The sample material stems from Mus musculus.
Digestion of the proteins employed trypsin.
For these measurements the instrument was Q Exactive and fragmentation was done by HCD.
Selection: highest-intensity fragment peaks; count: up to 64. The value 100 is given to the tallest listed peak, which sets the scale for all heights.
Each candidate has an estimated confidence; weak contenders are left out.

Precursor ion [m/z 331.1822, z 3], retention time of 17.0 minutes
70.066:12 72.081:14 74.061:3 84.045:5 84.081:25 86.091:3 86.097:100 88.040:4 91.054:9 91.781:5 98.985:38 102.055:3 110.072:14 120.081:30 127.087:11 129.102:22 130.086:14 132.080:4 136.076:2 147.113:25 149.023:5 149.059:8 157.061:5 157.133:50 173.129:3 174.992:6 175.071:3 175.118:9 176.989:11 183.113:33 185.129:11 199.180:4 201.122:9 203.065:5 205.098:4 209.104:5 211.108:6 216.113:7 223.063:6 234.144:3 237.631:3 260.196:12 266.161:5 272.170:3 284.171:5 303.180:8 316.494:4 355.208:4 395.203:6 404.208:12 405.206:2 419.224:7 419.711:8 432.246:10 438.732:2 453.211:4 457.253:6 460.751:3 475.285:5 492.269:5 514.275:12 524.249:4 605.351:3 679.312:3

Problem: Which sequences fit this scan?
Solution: ALSDLHAHK
Estimated confidence: 99%

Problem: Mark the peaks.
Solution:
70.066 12 ?
72.081 14 ?
74.061 3 y1^2
84.045 5 ?
84.081 25 immonium K-NH3
86.091 3 ?
86.097 100 immonium L/I
88.040 4 immonium D
91.054 9 ?
91.781 5 ?
98.985 38 ?
102.055 3 ?
110.072 14 immonium H
120.081 30 ?
127.087 11 ?
129.102 22 y1-H2O
130.086 14 y1-NH3
132.080 4 ?
136.076 2 ?
147.113 25 y1
149.023 5 ?
149.059 8 ?
157.061 5 ?
157.133 50 a2
173.129 3 ?
174.992 6 ?
175.071 3 ?
175.118 9 ?
176.989 11 ?
183.113 33 ?
185.129 11 b2
199.180 4 ?
201.122 9 ?
203.065 5 ?
205.098 4 ?
209.104 5 ?
211.108 6 ?
216.113 7 ?
223.063 6 ?
234.144 3 ?
237.631 3 ?
260.196 12 ?
266.161 5 y2-H2O
272.170 3 ?
284.171 5 y2
303.180 8 y5^2
316.494 4 ?
355.208 4 y3
395.203 6 y7-H2O^2
404.208 12 y7^2
405.206 2 ?
419.224 7 ?
419.711 8 ?
432.246 10 ?
438.732 2 ?
453.211 4 SDLH internal
457.253 6 ?
460.751 3 y8^2
475.285 5 ?
492.269 5 y4
514.275 12 ?
524.249 4 ?
605.351 3 y5
679.312 3 ?

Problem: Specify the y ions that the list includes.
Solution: y1, y2, y3, y4, y5, y7 and y8.

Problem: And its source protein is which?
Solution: Hemoglobin subunit alpha (Hba, P01942), residues 83 to 91; number of other genes with the same peptide: 9.

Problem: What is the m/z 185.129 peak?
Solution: Peak m/z 185.129 -> b2: the first 2 residues (AL), charge 1+.